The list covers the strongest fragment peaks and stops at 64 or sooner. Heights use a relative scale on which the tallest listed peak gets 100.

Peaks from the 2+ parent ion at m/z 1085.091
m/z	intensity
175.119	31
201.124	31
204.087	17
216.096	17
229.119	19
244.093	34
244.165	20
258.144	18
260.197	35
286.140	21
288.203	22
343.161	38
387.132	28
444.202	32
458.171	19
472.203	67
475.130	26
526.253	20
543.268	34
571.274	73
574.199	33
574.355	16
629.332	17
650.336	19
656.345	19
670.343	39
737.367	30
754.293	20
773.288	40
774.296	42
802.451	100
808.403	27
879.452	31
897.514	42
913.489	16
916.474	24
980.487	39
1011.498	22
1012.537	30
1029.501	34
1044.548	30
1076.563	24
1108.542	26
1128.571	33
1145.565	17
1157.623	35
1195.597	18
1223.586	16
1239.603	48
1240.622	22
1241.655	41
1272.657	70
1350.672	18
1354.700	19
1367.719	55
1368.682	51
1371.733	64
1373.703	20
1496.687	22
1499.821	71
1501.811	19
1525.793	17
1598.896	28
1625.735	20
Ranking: {"DLGGEVVKVDLNQPMSQVLK": "very likely"}
Elemental formula: C94H161N25O31S
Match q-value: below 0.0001
Order not shown by the fragments: D1-L2, N12-Q13, P14-M15, S16-V18, L19-K20
Fragment ions: 201.12 a2+ | 216.10 internal SQ | 229.12 b2+ | 244.09 internal GGE | 258.14 a3+ | 260.20 y2+ | 286.14 b3+ | 343.16 b4+ | 472.20 b5+ | 571.27 b6+ | 574.36 y5+ | 656.35 internal PMSQVL | 670.34 b7+ | 802.45 y7+ | 897.51 b9+ | 913.49 y8-NH3+ | 1012.54 b10+ | 1044.55 y9+ | 1076.56 p-NH3++ | 1157.62 y10+ | 1272.66 y11+ | 1350.67 b13-NH3+ | 1354.70 y12-NH3+ | 1367.72 b13+ | 1371.73 y12+ | 1499.82 y13+ | 1598.90 y14+

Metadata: The sample material stems from Dreissena polymorpha. The digest was prepared with trypsin. These spectra were measured on Q Exactive.